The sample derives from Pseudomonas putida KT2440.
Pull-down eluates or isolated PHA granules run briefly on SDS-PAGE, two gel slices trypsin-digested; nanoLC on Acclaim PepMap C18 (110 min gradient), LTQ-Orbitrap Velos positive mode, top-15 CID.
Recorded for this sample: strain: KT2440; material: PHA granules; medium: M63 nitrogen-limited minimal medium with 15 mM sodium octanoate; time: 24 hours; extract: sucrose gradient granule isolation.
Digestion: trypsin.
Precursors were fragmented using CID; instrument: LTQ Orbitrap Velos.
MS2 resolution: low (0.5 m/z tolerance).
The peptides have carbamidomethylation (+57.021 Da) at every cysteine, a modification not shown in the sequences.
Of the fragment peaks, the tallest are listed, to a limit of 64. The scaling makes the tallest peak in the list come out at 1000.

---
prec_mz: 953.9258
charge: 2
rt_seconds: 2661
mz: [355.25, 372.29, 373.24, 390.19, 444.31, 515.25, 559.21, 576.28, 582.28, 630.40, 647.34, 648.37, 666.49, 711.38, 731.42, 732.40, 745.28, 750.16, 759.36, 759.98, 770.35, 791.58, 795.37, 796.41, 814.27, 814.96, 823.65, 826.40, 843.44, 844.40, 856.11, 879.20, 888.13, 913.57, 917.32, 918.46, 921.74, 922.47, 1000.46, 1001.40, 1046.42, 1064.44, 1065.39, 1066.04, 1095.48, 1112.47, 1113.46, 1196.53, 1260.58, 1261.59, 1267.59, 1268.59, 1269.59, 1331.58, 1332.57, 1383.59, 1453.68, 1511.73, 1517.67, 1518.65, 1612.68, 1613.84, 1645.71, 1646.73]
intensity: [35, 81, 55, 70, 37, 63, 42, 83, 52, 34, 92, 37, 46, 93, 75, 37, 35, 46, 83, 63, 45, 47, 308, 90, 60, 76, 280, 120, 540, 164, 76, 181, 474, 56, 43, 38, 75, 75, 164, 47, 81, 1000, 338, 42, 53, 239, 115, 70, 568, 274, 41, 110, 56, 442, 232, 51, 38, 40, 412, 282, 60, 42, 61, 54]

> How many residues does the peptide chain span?
It has 17 residues.

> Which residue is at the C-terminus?
Asparagine (N)

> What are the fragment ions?
390.19 (y3), 576.28 (y4), 647.34 (y5), 843.44 (y7), 1112.47 (y10), 1268.59 (y11), 1383.59 (y12), 1511.73 (y14), 1612.68 (y15), 795.37 (b7), 1064.44 (b10), 1260.58 (b12), 1331.58 (b13), 1517.67 (b14), 759.36 (b14++), 1645.71 (b15), 823.65 (b15++), 888.13 (b16++), 559.21 (y4-NH3), 826.40 (y7-NH3), 1095.48 (y10-NH3), 1046.42 (b10-H2O), 648.37 (y5 13C), 796.41 (b7 13C), 844.40 (y7 13C), 1065.39 (b10 13C), 1113.46 (y10 13C), 1261.59 (b12 13C), 1269.59 (y11 13C), 1332.57 (b13 13C), 1518.65 (b14 13C), 1613.84 (y15 13C), 1646.73 (b15 13C)

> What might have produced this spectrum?
1. FM(ox)TGADRPGDPVAWQEN: probable

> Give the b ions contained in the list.
b7, b10, b12, b13, b14, b15 and b16.